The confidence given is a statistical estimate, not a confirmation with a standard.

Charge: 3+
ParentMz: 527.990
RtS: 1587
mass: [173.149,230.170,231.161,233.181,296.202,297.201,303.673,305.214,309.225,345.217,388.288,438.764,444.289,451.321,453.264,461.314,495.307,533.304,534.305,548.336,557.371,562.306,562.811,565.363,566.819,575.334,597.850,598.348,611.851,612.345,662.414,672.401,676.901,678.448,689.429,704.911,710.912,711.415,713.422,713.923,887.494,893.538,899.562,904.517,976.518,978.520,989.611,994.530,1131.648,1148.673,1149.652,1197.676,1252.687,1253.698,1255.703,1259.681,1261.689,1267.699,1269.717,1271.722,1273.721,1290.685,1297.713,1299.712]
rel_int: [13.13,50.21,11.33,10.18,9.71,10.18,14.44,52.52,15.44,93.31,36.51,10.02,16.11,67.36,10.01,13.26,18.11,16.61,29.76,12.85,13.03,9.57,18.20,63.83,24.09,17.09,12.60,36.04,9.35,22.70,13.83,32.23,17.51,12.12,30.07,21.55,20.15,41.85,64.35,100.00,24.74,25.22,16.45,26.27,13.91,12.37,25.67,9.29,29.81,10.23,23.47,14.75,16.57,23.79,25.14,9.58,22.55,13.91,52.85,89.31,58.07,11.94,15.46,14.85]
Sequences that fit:
1. [TMTpro]-RIDTNLNK[TMTpro] (prob. 95%)
Modified residues: a TMTpro tag on the N-terminus and a TMTpro tag on K8
Formula: C56[13C]14H122N16[15N]4O20
Monoisotopic mass: 1580.9495 Da
Matched intensity: 31%
Cleavages seen: 5 of 7
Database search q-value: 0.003
Species: Homo sapiens
Peak annotations: y1 = 451.321, y2 = 565.363, y3 = 678.448, y5 = 893.538, b1 = 461.314, b1²⁺ = 231.161, b3 = 689.429, b3²⁺ = 345.217, b5 = 904.517, b7 = 1131.648, y2-NH3 = 548.336, y5-NH3²⁺ = 438.764, b2-NH3 = 557.371, b3-NH3 = 672.401, b5-NH3 = 887.494, intact tag = 305.214

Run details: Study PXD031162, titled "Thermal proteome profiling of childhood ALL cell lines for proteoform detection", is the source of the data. Biological source: Homo sapiens. Digestion of the proteins employed trypsin. The instrument in this experiment was Q Exactive HF; ions were fragmented by HCD.